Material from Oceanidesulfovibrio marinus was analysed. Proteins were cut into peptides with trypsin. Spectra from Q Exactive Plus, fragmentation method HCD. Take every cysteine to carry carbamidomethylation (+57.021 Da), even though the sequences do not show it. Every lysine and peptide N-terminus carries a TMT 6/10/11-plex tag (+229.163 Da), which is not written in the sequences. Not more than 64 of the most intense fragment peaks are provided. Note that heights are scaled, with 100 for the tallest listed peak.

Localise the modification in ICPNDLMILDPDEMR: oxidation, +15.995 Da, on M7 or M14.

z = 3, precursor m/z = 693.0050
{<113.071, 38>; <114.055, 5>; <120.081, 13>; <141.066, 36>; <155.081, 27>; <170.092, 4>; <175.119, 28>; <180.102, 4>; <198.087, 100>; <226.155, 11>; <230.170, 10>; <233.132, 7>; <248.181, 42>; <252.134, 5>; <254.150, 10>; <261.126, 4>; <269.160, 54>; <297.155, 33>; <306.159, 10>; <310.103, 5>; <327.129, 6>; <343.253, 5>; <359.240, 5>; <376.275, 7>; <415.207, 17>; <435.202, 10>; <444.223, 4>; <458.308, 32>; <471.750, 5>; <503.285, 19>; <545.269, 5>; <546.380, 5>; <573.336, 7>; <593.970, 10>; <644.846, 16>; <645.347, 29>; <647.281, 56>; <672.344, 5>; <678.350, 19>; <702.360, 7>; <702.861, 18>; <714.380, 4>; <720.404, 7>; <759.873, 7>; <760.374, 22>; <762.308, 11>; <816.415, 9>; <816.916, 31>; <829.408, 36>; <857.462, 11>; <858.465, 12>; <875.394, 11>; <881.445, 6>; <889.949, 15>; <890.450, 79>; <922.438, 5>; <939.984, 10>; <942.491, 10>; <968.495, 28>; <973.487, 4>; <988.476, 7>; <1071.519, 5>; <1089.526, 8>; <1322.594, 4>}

The site that agrees with y5 at 647.281, y6 at 762.308 and y7 at 875.394 is M7 and not M14. The modification is on M7: ICPNDLM(+15.99)ILDPDEMR.

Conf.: 99%
Assignments:
y1 175.119
y2 306.159
y3 435.202
y5 647.281
y6 762.308
y7 875.394
y8 988.476
b1 343.253
b2 503.285
b4 714.380
b5 829.408
b6 942.491
b7 1089.526
b7-H2O 1071.519
int PND 327.129
intact tag 230.170